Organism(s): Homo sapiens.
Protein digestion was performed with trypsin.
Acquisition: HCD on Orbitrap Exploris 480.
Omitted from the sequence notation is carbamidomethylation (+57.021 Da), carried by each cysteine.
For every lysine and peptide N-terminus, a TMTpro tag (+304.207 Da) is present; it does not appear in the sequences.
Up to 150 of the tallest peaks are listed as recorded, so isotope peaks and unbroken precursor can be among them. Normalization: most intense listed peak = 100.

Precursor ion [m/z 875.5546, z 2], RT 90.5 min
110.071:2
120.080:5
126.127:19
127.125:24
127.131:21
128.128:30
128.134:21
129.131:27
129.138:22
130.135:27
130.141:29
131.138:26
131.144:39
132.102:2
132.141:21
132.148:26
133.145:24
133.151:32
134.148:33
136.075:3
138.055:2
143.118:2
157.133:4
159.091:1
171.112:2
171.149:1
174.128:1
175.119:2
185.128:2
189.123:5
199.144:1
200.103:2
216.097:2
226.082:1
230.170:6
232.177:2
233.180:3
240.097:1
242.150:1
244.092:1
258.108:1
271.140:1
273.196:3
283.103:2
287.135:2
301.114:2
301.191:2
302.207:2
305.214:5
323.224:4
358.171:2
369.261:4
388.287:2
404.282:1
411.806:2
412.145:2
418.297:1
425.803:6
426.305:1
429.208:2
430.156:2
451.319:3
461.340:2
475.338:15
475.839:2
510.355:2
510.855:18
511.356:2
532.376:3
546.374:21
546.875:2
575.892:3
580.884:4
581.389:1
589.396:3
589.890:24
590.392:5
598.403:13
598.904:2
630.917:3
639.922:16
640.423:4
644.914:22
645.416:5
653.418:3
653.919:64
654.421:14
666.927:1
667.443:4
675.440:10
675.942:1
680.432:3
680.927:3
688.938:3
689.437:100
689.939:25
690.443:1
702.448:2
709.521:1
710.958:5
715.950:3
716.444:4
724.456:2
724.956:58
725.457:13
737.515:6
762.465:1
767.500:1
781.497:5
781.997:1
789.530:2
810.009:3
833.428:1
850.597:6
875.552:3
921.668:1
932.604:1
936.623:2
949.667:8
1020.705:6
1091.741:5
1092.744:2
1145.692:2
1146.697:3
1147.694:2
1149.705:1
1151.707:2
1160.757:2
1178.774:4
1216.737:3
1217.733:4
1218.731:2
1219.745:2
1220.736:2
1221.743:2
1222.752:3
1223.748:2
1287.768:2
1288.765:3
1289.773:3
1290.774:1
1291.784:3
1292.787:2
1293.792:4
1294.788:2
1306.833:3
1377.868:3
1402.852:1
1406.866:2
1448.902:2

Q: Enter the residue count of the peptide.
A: 12 residues.

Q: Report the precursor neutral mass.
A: 1749.095 Da, which is the difference m/z − 1.00728 multiplied by 2.

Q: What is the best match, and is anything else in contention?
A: KLVAASQAALGL
Confidence in the match: high, 99%

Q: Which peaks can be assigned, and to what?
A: y2 at 189.123; y3 at 302.207; b1 at 737.515; b2 at 850.597; b3 at 949.667; b4 at 1020.705; b5 at 1091.741; b6 at 1178.774; b6 2+ at 589.890; b7 at 1306.833; b7 2+ at 653.919; b8 at 1377.868; b8 2+ at 689.437; b9 at 1448.902; b9 2+ at 724.956; b10 2+ at 781.497; b11 2+ at 810.009; y2-H2O at 171.112; b6-H2O at 1160.757; b6-H2O 2+ at 580.884; b7-H2O 2+ at 644.914; b8-H2O 2+ at 680.432; b9-H2O 2+ at 715.950; b9-NH3 2+ at 716.444; a1 at 709.521; a3 at 921.668; prec 2+ at 875.552; int AL-CO at 157.133; int AL at 185.128; int QA at 200.103; int SQ at 216.097; int VAA at 242.150; int QAA at 271.140; int ASQ at 287.135; int AASQ at 358.171; intact tag at 305.214; tag reporter at 126.127; tag reporter at 127.125; tag reporter at 127.131; tag reporter at 128.128; tag reporter at 128.134; tag reporter at 129.131; tag reporter at 129.138; tag reporter at 130.135; tag reporter at 130.141; tag reporter at 131.138; tag reporter at 131.144; tag reporter at 132.141; tag reporter at 132.148; tag reporter at 133.145; tag reporter at 133.151; tag reporter at 134.148; b6-H2O 2+ M+1 at 581.389; b6 2+ M+1 at 590.392; b7-H2O 2+ M+1 at 645.416; b7 2+ M+1 at 654.421; b8 2+ M+1 at 689.939; b8 2+ M+2 at 690.443; b9 2+ M+1 at 725.457; b10 2+ M+1 at 781.997; b5 M+1 at 1092.744

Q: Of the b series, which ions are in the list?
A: b1, b2, b3, b4, b5, b6, b7, b8, b9, b10 and b11.